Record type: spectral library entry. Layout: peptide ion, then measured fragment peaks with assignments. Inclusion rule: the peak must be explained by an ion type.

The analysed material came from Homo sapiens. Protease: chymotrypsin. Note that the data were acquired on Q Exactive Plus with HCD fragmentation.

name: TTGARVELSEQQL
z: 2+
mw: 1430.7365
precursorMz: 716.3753
msms:
  - {x: 1172.5898, rel: 725, label: "b11"}
  - {x: 1144.5956, rel: 185, label: "a11"}
  - {x: 1044.5316, rel: 999, label: "b10"}
  - {x: 915.4887, rel: 452, label: "b9"}
  - {x: 828.4569, rel: 568, label: "b8"}
  - {x: 650.8271, rel: 108, label: "b12++"}
  - {x: 586.7933, rel: 112, label: "b11++"}
  - {x: 522.7707, rel: 94, label: "b10++"}
  - {x: 513.7643, rel: 114, label: "b10-H2O++"}
  - {x: 371.1938, rel: 151, label: "y3-NH3"}
  - {x: 370.2080, rel: 139, label: "y3-H2O"}
  - {x: 345.1400, rel: 98, label: "internal-SEQ"}
  - {x: 260.1605, rel: 287, label: "y2"}
  - {x: 243.1329, rel: 560, label: "y2-NH3"}
  - {x: 242.1496, rel: 601, label: "y2-H2O"}
  - {x: 203.1026, rel: 289, label: "b2"}
  - {x: 175.1077, rel: 148, label: "a2"}
  - {x: 132.1017, rel: 217, label: "y1"}
  - {x: 102.0553, rel: 189, label: "imm(E)"}
  - {x: 101.0714, rel: 404, label: "imm(Q)"}
Reliability: very high, 99%